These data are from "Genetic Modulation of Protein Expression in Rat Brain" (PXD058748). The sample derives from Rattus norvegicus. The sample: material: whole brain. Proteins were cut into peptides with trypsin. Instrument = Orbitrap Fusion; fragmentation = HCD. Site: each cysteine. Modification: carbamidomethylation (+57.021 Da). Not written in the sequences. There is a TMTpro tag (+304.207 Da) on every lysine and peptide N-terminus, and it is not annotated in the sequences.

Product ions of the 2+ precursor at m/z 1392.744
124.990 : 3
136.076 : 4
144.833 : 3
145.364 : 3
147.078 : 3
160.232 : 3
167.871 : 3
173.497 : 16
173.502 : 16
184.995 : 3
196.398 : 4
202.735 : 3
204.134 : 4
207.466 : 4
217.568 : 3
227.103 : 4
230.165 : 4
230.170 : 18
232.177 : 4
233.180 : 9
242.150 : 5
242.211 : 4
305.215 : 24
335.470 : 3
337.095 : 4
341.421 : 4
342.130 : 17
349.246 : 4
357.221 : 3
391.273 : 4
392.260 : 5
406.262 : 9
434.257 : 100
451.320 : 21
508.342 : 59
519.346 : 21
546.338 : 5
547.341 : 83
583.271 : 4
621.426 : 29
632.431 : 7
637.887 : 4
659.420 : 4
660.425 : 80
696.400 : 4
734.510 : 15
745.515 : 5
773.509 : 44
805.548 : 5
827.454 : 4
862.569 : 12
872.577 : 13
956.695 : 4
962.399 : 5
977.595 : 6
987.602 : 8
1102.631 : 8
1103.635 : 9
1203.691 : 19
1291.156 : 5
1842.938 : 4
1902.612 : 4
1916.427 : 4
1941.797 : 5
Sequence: EIILVDDYSNDPEDGALLGK (confidence 0.99)
PTMs: only the fixed ones
Molecular formula: C111[13C]14H200N24[15N]4O42
Explained intensity: 76%
Backbone bonds with an ion: 15 of 19
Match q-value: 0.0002
Protein: Polypeptide N-acetylgalactosaminyltransferase (Galnt2, D3ZFD2)
Taxon: Rattus norvegicus
Measured neutral mass: 2783.473 Da
Explained peaks: imm Y 136.076, PE internal 227.103, GAL internal 242.150, tag ion 305.215, DPE internal 342.130, a1+ 406.262, b1+ 434.257, y1+ 451.320, y2+ 508.342, a2+ 519.346, b2+ 547.341, PEDGAL internal 583.271, y3+ 621.426, a3+ 632.431, b3+ 660.425, y4+ 734.510, a4+ 745.515, b4+ 773.509, y5+ 805.548, y6+ 862.569, b5+ 872.577, y7+ 977.595, b6+ 987.602, b7+ 1102.631, b7+ isotope 1103.635, y9+ 1203.691